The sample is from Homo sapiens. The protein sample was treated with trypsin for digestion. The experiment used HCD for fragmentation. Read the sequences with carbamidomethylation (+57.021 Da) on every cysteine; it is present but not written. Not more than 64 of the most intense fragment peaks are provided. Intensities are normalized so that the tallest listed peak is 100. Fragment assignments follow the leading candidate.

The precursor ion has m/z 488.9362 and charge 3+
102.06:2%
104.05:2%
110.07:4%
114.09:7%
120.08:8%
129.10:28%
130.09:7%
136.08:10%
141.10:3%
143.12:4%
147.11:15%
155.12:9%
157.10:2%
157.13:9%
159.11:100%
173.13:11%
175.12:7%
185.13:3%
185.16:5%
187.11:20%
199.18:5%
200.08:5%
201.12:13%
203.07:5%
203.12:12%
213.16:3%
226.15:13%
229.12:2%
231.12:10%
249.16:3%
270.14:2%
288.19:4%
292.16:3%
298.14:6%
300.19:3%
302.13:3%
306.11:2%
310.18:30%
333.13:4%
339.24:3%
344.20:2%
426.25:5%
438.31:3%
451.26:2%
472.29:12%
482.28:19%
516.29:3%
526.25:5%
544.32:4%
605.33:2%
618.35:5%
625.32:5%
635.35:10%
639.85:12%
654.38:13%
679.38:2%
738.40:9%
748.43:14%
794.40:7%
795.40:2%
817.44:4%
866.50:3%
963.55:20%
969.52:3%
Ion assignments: 129.10 [y1-H2O+], 130.09 [y1-NH3+], 136.08 [immonium Y], 147.11 [y1+], 159.11 [a2+], 173.13 [internal SI-CO], 185.16 [internal LV-CO], 187.11 [b2+], 201.12 [internal SI], 203.07 [internal DS], 213.16 [internal LV], 226.15 [internal PK], 292.16 [y2-H2O+], 302.13 [b3+], 310.18 [y2+], 339.24 [internal IPK], 438.31 [internal PKLV], 482.28 [y8++], 526.25 [y4+], 625.32 [y5+], 639.85 [y11++], 654.38 [internal PKLVTD], 738.40 [y6+], 866.50 [y7+], 963.55 [y8+]
Potential peptides:
#1 SVDSIPKLVTDYK: 0.99
PTMs: none; Theoretical neutral mass: 1463.7872 Da; Mass error: -0.3 ppm; Protein: All-trans-retinol dehydrogenase [NAD(+)] ADH4 (ADH4, P08319); Protein positions: 330-342; Taxon: Homo sapiens; Residues whose order the peaks leave open: S1-V2, S4-I5, T10-D11